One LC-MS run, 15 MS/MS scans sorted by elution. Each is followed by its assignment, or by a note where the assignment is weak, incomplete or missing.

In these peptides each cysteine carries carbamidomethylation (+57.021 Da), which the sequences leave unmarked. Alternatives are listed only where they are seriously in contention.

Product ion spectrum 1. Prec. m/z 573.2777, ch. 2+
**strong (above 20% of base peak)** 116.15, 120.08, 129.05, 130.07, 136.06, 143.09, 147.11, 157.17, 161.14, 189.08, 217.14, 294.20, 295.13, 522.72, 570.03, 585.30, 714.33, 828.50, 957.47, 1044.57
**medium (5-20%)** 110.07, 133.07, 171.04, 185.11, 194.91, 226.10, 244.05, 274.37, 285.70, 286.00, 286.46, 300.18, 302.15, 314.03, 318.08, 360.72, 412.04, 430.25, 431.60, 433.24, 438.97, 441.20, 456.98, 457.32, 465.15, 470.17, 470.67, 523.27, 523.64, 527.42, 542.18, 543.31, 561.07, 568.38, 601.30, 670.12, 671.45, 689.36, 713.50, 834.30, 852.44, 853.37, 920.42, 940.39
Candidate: TSEN[Deamidated]KQYFK - secure
Formula: C51H76N12O18 | Theoretical neutral mass: 1144.5401 Da | Share of listed intensity explained: 52% | Residues the ladder does not order: none
Assignments: y1 +K at 147.11, y2 +F at 294.20, y3 +Y at 457.32, y4 +Q at 585.30, y5 +K at 713.50, y6 +N[Deamidated] at 828.50, y7 +E at 957.47, y8 +S at 1044.57, y8^2 at 522.72, b2 +TS at 189.08, b3 +E at 318.08, b4 +N[Deamidated] at 433.24, b6 +KQ at 689.36, b7 +Y at 852.44, y1-H2O at 129.05, b2-H2O at 171.04, b3-H2O at 300.18, b5-H2O at 543.31, b7-H2O at 834.30, a2 at 161.14, imm F at 120.08, imm Y at 136.06

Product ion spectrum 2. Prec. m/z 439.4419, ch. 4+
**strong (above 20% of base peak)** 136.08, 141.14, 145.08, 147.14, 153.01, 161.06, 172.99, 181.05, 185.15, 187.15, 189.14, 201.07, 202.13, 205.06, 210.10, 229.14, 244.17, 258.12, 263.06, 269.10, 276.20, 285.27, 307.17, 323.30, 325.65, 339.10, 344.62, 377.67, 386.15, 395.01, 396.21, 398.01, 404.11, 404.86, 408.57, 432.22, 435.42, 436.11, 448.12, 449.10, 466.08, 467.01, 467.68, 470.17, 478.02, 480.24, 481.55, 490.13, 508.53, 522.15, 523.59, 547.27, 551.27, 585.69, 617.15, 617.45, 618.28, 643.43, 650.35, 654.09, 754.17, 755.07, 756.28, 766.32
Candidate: N[Deamidated]GMM[Oxidation]HGDKIHFYCK - uncertain; else N[Deamidated]GM[Oxidation]MHGDKIHFYCK - uncertain
Assignments under the best match: y1 +K at 147.14, y2 +C at 307.17, y3 +Y at 470.17, y4 +F at 617.45, y5 +H at 754.17, b2 +N[Deamidated]G at 172.99, b11^2 at 643.43, a2 at 145.08, a3 at 276.20, imm Y at 136.08

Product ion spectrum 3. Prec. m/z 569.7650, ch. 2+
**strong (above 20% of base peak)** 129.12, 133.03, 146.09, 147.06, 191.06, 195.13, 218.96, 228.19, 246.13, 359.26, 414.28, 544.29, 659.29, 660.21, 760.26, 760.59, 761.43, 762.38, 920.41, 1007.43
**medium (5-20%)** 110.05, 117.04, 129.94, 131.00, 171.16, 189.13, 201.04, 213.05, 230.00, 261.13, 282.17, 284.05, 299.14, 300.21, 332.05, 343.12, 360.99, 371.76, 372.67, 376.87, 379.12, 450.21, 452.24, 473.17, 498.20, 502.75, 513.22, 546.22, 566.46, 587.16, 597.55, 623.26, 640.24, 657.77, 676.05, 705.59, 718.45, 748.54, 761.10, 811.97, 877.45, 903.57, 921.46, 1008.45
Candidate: MSCTN[Deamidated]ANLVK - probable
Formula: C45H79N13O17S2 | Theoretical neutral mass: 1137.5158 Da | Share of listed intensity explained: 38% | Residues the ladder does not order: V9-K10
Assignments: y2 +VK at 246.13, y3 +L at 359.26, y4 +N at 473.17, y5 +A at 544.29, y6 +N[Deamidated] at 659.29, y7 +T at 760.26, y8 +C at 920.41, y9 +S at 1007.43, b2 +MS at 218.96, b3 +C at 379.12, y1-H2O at 129.12, y2-H2O at 228.19, b2-H2O at 201.04, b3-H2O at 360.99, a2 at 191.06, y6 13C at 660.21, y8 13C at 921.46, y9 13C at 1008.45

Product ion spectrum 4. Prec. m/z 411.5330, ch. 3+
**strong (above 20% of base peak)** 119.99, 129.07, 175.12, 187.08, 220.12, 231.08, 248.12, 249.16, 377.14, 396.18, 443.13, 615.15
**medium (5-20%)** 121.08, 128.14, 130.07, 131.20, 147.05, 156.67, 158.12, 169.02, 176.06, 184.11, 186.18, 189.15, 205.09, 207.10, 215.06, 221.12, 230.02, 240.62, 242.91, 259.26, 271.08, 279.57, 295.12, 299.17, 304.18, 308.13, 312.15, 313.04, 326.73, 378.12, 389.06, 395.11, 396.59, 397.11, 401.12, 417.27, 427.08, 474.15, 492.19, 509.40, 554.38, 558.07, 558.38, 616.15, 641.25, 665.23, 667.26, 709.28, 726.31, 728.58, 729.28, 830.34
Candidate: AGQFTLGN[Deamidated]MHR - secure
Formula: C52H81N17O16S | Theoretical neutral mass: 1231.5768 Da | Share of listed intensity explained: 32% | Residues the ladder does not order: A1-G2, Q3-L6
Assignments: y1 +R at 175.12, y2 +H at 312.15, y2^2 at 156.67, y3 +M at 443.13, y4 +N[Deamidated] at 558.07, y4^2 at 279.57, y5 +G at 615.15, y5^2 at 308.13, b2 +AG at 129.07, y1-NH3 at 158.12, y2-NH3 at 295.12, imm F at 119.99, y5 13C at 616.15

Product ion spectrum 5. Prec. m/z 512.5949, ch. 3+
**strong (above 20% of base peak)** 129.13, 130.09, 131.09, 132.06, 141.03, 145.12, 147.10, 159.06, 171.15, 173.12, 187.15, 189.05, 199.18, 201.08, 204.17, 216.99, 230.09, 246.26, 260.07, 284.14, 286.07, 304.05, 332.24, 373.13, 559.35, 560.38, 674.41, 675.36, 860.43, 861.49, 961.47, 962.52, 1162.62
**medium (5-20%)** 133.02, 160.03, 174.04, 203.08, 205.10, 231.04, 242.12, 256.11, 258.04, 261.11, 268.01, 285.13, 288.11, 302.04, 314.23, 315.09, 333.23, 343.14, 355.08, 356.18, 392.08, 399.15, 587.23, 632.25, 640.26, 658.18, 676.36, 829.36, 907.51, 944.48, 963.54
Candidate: ASDTSITWN[Deamidated]NLKGK - favoured; else ASDTSITWNN[Deamidated]LKGK - outside chance
Assignments under the best match: y1 +K at 147.10, y2 +G at 204.17, y3 +K at 332.24, y5 +NL at 559.35, y6 +N[Deamidated] at 674.41, y7 +W at 860.43, y8 +T at 961.47, y1-H2O at 129.13, y3-H2O at 314.23, y8-NH3 at 944.48, b2-H2O at 141.03, b3-H2O at 256.11, a2 at 131.09

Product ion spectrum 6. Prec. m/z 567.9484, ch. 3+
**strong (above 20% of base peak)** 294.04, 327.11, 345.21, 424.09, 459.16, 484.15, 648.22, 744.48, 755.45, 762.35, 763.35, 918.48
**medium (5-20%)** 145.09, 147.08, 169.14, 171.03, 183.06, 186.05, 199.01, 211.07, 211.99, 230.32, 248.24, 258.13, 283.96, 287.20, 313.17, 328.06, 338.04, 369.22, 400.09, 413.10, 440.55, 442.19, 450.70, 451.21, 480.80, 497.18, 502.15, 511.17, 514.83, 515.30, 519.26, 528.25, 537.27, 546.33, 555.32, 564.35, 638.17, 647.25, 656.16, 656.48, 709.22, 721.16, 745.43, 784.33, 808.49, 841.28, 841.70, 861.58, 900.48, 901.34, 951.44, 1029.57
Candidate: AN[Deamidated]GTPITQGVDTSNPTK - outside chance
Assignments: y1 +K at 147.08, y2 +T at 248.24, y3 +P at 345.21, y4^2 +N at 230.32, y5 +S at 546.33, y6 +T at 647.25, y7 +D at 762.35, y8 +V at 861.58, y9 +G at 918.48, b5 at 442.19, b6 +I at 555.32, b8 +TQ at 784.33, b4-H2O at 327.11, b6-H2O at 537.27, b11^2 or y5-H2O at 528.25, y7 13C at 763.35

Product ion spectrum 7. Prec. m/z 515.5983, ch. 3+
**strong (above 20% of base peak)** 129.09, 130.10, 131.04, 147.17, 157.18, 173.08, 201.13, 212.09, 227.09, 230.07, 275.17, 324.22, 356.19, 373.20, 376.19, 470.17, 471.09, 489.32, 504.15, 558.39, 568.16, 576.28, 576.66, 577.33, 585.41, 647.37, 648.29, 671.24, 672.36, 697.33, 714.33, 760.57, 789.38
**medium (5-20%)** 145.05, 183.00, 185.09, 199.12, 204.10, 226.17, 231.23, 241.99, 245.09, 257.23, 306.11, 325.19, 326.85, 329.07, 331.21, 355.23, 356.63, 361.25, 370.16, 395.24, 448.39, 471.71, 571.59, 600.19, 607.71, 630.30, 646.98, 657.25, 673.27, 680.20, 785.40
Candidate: NPEEN[Deamidated]EAIASITKK - probable; else N[Deamidated]PEENEAIASITKK - outside chance
Formula: C65H109N17O26 | Theoretical neutral mass: 1543.7730 Da | Share of listed intensity explained: 37% | From protein: Pulmonary surfactant-associated protein A (Sftpa1, P35242) | Residues the ladder does not order: N1-P2, N5-E6
Assignments under the best match: y1 +K at 147.17, y2 +K at 275.17, y3 +T at 376.19, y4 +I at 489.32, y5 +S at 576.28, y6 +A at 647.37, y6^2 at 324.22, y7 +I at 760.57, b2 +NP at 212.09, b4 +EE at 470.17, b6 +N[Deamidated]E at 714.33, b11^2 at 585.41, y1-H2O at 129.09, b5-NH3 at 568.16, y6 13C at 648.29

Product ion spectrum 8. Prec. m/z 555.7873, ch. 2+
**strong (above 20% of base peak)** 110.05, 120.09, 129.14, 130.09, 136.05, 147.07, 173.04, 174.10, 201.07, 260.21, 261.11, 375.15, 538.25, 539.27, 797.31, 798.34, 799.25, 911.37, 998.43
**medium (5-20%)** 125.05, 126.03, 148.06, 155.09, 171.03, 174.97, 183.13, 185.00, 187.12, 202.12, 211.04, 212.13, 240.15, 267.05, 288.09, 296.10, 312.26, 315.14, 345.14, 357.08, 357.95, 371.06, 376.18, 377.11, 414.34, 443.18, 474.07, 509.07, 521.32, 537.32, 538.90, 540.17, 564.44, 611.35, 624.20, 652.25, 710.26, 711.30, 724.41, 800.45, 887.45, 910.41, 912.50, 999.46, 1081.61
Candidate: LSISGDYN[Deamidated]LK - probable
Formula: C49H79N11O18 | Theoretical neutral mass: 1109.5605 Da | Share of listed intensity explained: 43% | From protein: Alpha-1-antitrypsin 1-2 (Serpina1b, P22599) | Residues the ladder does not order: L1-S2, G5-D6
Assignments: y1 +K at 147.07, y2 +L at 260.21, y3 +N[Deamidated] at 375.15, y4 +Y at 538.25, y6 +GD at 710.26, y7 +S at 797.31, y8 +I at 910.41, b2 +LS at 201.07, y1-H2O at 129.14, y3-H2O at 357.08, b2-H2O at 183.13, b3-H2O at 296.10, a2 at 173.04, imm Y at 136.05, y3 13C at 376.18

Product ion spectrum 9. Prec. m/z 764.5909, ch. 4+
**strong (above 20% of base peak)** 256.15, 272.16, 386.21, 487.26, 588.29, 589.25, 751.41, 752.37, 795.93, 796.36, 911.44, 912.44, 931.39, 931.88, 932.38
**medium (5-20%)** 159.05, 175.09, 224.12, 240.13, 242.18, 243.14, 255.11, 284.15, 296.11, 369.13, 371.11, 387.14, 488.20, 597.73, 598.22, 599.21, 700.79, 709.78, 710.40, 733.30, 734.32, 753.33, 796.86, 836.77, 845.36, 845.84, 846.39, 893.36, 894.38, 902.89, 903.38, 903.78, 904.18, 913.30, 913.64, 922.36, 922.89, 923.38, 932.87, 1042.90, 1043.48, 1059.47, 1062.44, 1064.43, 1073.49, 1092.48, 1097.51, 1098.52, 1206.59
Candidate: AGLEKNYCRNPDGDVN[Deamidated]GPWCYTTNPR - uncertain; else AGLEKNYCRN[Deamidated]PDGDVNGPWCYTTNPR - outside chance; else AGLEKN[Deamidated]YCRNPDGDVNGPWCYTTNPR - outside chance
Assignments under the best match: y1 +R at 175.09, y2 +P at 272.16, y3 +N at 386.21, y4 +T at 487.26, y5 +T at 588.29, y6 +Y at 751.41, y7 +C at 911.44, y8 +W at 1097.51, y9^2 +P at 597.73, b3 +AGL at 242.18, b4 +E at 371.11, b9 at 1092.48, b10 +N at 1206.59, b12^2 +PD at 709.78, b14^2 +GD at 795.93, b15^2 +V at 845.84, b16^2 +N[Deamidated] at 903.38, b17^2 +G at 931.88, y2-NH3 at 255.11, y3-NH3 at 369.13, y7-H2O at 893.36, b3-H2O at 224.12, b17-H2O^2 at 922.36, y12^2 or y6-H2O at 733.30, imm W at 159.05, y3 13C at 387.14, y4 13C at 488.20, y5 13C at 589.25, y6 13C at 752.37, y7 13C at 912.44, y8 13C at 1098.52

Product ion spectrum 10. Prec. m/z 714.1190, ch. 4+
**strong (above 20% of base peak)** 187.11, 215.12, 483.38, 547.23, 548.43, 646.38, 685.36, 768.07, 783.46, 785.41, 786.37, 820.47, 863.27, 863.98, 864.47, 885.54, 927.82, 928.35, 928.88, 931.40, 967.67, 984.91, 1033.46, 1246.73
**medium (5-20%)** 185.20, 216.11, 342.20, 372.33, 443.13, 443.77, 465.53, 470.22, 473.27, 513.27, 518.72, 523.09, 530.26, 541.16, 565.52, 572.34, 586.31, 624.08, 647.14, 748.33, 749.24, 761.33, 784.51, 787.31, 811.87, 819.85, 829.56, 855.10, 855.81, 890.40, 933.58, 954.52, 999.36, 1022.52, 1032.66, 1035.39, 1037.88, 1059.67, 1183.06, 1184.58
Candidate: SQKEVLVTIESSGTFSKTFHVNSGNR picked at isotope +1 - probable
Formula: C123H198N36O42 | Theoretical neutral mass: 2851.4464 Da | Share of listed intensity explained: 28% | From protein: Pregnancy zone protein (Pzp, Q61838) | Residues the ladder does not order: S1-E4, V7-T8, S12-F15, S16-F19, N22-G24, N25-R26
Assignments: y5 at 547.23, y6 +V at 646.38, y7 +H at 783.46, y11 at 1246.73, y11^2 at 624.08, y15^2 at 819.85, y16^2 +S at 863.27, y17^2 +E at 928.35, b4 at 473.27, b5 +V at 572.34, b6 +L at 685.36, b8 +VT at 885.54, b24^3 at 855.81, y5-NH3 at 530.26, y19^2 or b19^2 at 1035.39

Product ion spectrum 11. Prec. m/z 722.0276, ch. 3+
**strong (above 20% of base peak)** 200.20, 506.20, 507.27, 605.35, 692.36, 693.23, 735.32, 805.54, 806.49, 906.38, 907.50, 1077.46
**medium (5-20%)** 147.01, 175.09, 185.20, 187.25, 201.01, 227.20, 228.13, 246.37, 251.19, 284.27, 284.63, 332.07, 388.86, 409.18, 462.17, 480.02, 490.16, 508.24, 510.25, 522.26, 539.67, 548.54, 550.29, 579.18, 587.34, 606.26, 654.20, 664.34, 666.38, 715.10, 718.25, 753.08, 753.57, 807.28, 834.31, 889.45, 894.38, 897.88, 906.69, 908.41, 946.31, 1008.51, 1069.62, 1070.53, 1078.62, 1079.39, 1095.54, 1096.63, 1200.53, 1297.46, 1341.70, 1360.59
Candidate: NLN[Deamidated]HVSSPSASYTLSVPYAR - favoured; else N[Deamidated]LNHVSSPSASYTLSVPYAR - outside chance
From protein: Phosphatidylinositol-glycan-specific phospholipase D (Gpld1, O70362)
Assignments under the best match: y1 +R at 175.09, y3 +YA at 409.18, y4 +P at 506.20, y5 +V at 605.35, y6 +S at 692.36, y7 +L at 805.54, y8 +T at 906.38, y9 +Y at 1069.62, b2 +NL at 228.13, b6 at 666.38, b10 at 1008.51, b11 +S at 1095.54, b11^2 at 548.54, y5-H2O at 587.34, y8-NH3 at 889.45, b4-H2O at 462.17, b7-H2O at 735.32, b11-H2O at 1077.46, a2 at 200.20, b5 or y10^2 at 579.18, y4 13C at 507.27, y6 13C at 693.23, b11-H2O 13C at 1078.62, b11 13C at 1096.63

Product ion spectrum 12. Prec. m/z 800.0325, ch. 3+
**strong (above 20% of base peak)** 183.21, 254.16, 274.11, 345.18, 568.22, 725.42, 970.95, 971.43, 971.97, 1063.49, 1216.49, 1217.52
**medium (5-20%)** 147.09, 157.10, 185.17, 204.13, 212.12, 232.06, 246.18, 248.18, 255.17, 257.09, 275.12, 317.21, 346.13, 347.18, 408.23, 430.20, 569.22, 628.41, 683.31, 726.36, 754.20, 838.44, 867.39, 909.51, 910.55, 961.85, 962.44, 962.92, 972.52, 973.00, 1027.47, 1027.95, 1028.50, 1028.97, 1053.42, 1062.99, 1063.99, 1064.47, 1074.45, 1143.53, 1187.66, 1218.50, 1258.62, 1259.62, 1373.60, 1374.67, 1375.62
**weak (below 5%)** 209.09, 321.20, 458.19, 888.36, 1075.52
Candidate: LCAIPNLREN[Deamidated]YGELADCCTK - uncertain; else LCAIPN[Deamidated]LRENYGELADCCTK - outside chance
From protein: Albumin (Alb, P07724)
Assignments under the best match: y1 +K at 147.09, y2 +T at 248.18, y3 +C at 408.23, y4 +C at 568.22, y5 +D at 683.31, y6 +A at 754.20, y7 +L at 867.39, y9 +GE at 1053.42, y10 +Y at 1216.49, y16^2 at 970.95, y17^2 +I at 1027.95, y18^2 +A at 1063.49, b2 +LC at 274.11, b3 +A at 345.18, b4 +I at 458.19, y16-H2O^2 at 961.85, b2-NH3 at 257.09, a2 at 246.18, a3 at 317.21, a4 at 430.20, y4 13C at 569.22, y10 13C at 1217.52

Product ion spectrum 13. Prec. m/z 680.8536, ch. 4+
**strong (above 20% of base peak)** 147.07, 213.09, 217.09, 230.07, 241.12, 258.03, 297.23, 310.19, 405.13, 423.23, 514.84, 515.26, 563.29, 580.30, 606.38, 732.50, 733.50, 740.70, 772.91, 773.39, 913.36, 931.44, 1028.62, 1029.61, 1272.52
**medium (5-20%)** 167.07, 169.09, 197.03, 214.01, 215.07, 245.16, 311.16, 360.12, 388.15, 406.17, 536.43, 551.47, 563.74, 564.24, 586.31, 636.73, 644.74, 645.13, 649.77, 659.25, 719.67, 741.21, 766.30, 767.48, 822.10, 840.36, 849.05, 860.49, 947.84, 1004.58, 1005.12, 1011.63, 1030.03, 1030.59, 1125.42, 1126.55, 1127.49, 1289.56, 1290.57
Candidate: CPFPPRPEN[Deamidated]GYVNYPAKPVLLYK - favoured; else CPFPPR[Deamidated]PENGYVNYPAKPVLLYK - outside chance; else CPFPPRPENGYVN[Deamidated]YPAKPVLLYK - outside chance
Assignments under the best match: y1 +K at 147.07, y2 +Y at 310.19, y3 +L at 423.23, y4 +L at 536.43, y6 +PV at 732.50, y7 +K at 860.49, y9 +PA at 1028.62, y9^2 at 514.84, y19^3 at 740.70, y20^3 +P at 772.91, b2 +CP at 258.03, b3 +F at 405.13, b11^2 at 659.25, y9-NH3 at 1011.63, b11-H2O^2 at 649.77, a2 at 230.07, y6 13C at 733.50

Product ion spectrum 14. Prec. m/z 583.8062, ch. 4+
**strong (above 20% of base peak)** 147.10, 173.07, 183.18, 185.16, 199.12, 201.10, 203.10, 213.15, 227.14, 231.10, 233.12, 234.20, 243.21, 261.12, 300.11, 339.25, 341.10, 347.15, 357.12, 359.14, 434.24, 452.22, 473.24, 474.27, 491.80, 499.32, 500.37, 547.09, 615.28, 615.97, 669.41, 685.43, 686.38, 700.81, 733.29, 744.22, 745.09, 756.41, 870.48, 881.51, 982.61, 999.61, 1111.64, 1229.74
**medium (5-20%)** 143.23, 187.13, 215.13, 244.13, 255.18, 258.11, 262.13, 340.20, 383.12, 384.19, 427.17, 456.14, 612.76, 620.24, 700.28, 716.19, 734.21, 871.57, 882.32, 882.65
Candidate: IFNN[Deamidated]GADLSGITEENAPLKLSK - favoured; else IFN[Deamidated]NGADLSGITEENAPLKLSK - outside chance
Assignments under the best match: y1 +K at 147.10, y2 +S at 234.20, y6 at 685.43, y7 +A at 756.41, y8 +N at 870.48, y9 +E at 999.61, y11 +TE at 1229.74, y13^2 +GI at 700.81, y14^2 +S at 744.22, b2 +IF at 261.12, b5 +NN[Deamidated]G at 547.09, b7 +AD at 733.29, y10-NH3 at 1111.64, b2-H2O at 243.21, b3-H2O at 357.12, b7-NH3 at 716.19, a2 at 233.12, y3 or a3 at 347.15, y11^2 or y18^3 at 615.28, y6 13C at 686.38, b7 13C at 734.21

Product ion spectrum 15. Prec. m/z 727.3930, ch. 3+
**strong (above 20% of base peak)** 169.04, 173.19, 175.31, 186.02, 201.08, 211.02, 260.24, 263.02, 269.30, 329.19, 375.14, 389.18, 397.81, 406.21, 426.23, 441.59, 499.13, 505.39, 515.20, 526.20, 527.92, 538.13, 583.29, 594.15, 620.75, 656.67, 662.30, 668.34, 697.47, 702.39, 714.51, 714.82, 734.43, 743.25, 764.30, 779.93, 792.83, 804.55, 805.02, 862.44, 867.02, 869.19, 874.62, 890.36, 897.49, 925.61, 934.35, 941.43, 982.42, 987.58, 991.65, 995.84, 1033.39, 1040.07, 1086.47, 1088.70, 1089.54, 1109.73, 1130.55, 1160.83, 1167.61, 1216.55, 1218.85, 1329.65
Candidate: LSISGDYN[Deamidated]LKTLMSPLGITR - probable
Formula: C96H162N24O31S | Theoretical neutral mass: 2179.1559 Da | Share of listed intensity explained: 33% | From protein: Alpha-1-antitrypsin 1-2 (Serpina1b, P22599) | Residues the ladder does not order: L1-S2, Y7-N8, S14-G17, I18-T19
Assignments: y1 +R at 175.31, y3 +IT at 389.18, y7 at 743.25, y8 +M at 874.62, y9 +L at 987.58, y10 +T at 1088.70, y11 +K at 1216.55, y12 +L at 1329.65, y14^2 +YN[Deamidated] at 804.55, y15^2 +D at 862.44, y16^2 +G at 890.36, y16^3 at 594.15, y17^2 +S at 934.35, b2 +LS at 201.08, b8^2 at 426.23, a2 at 173.19, y10 13C at 1089.54

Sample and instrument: Sampled organism(s): Mus musculus. Proteins were cut into peptides with trypsin. Fragment masses are of low resolution, good to about 0.5 m/z.